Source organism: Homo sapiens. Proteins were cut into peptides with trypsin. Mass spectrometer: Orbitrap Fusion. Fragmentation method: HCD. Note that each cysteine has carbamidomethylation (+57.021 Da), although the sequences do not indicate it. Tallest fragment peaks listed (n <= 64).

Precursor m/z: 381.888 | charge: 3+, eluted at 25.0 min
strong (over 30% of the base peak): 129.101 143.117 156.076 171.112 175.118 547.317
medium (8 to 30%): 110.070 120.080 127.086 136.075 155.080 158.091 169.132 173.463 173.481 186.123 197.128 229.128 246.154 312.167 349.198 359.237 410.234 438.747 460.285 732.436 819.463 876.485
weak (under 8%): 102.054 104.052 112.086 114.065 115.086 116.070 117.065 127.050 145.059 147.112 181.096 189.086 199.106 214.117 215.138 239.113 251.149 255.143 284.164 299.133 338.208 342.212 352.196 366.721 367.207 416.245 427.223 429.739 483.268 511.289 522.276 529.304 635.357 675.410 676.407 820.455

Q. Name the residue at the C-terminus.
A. R, that is, arginine.

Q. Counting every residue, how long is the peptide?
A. Its length is 12 residues.

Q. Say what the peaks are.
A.
112.086  Imm-R-NH3
117.065  int(GS-CO)
127.050  int(GS-H2O)
127.086  int(PG-CO)
143.117  a2
145.059  int(GS)
155.080  int(PG)
158.091  y1-NH3
171.112  b2
175.118  y1
186.123  int(GK)
189.086  int(ST)
197.128  int(TL-H2O)
215.138  int(TL)
229.128  y2-NH3
246.154  y2
299.133  int(PGSG)
338.208  y6++
342.212  y3-NH3
359.237  y3
366.721  y7++
410.234  y8++
429.739  y9-H2O++
438.747  y9++
460.285  y4
529.304  y5-H2O
547.317  y5
675.410  y6
732.436  y7
819.463  y8
876.485  y9

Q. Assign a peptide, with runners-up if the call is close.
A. GLPGSGKSTLAR 0.99